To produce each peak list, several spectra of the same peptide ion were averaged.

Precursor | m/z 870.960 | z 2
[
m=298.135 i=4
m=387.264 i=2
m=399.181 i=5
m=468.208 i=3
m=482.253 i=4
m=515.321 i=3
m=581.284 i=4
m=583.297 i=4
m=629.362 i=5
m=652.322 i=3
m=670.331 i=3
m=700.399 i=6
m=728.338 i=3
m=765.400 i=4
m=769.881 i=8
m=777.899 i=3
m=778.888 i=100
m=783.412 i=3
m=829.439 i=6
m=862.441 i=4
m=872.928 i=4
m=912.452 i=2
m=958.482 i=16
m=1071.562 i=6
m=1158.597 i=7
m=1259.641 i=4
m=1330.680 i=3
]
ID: AIPEATSIEEANQIVR
Match probability: 99%
Competing matches: -
PTMs: none | Formula: C74H125N21O27
Fragment annotation:
298.135 → internal PEA
387.264 → y3
399.181 → internal PEAT
482.253 → b5
515.321 → y4
583.297 → b6
629.362 → y5
652.322 → b7-H2O
670.331 → b7
700.399 → y6
765.400 → b8-H2O
769.881 → y14-H2O^2
778.888 → y14^2
783.412 → b8
829.439 → y7
862.441 → prec-NH3^2
912.452 → b9
958.482 → y8
1071.562 → y9
1158.597 → y10
1259.641 → y11
1330.680 → y12

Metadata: Sample organism: Zea mays. The data were collected using CID fragmentation.